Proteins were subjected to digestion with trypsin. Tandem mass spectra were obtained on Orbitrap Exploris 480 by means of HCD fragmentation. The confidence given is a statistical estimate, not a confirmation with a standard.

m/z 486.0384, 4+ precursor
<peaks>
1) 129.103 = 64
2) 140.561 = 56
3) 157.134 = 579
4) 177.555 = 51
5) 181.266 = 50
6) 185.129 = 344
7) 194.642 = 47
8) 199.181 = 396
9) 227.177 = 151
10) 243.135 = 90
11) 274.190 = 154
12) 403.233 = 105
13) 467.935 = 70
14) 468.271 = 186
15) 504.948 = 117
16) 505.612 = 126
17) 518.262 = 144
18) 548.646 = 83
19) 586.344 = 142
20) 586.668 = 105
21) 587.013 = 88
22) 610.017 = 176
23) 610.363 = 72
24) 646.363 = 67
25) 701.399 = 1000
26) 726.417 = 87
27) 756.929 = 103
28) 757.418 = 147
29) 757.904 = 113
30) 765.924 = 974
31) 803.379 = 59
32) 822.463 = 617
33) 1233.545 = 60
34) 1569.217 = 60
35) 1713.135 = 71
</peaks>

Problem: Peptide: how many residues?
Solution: Its length is 16 residues.

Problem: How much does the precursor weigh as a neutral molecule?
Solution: 1940.124 Da. Working: subtract the proton mass 1.00728 from the m/z, then multiply by 4.

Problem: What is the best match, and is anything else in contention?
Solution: LALIEPLRELFKDEVR
Certainty: confident, 99%

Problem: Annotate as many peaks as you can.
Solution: {"y11++": 701.399, "y12++": 765.924, "y13++": 822.463, "a2": 157.134, "internal-LI-CO": 199.181, "b2": 185.129, "y15+++": 610.017, "y2": 274.190, "internal-LI": 227.177, "y12-NH3++": 757.418, "y4": 518.262, "y14+++": 586.344, "y3": 403.233, "y12-H2O++": 756.929, "internal-IE": 243.135, "y13+++": 548.646, "y11+++": 467.935, "y5": 646.363}

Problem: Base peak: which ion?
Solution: m/z 701.399: y11++, the last 11 residues (PLRELFKDEVR), charge 2+.

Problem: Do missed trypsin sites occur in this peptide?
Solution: 2: after R8 and K12.

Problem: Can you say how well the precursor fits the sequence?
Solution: From the calculated m/z, 486.0347, an error of +7.7 ppm follows.

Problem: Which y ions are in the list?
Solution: y2, y3, y4, y5, y11, y12, y13, y14 and y15.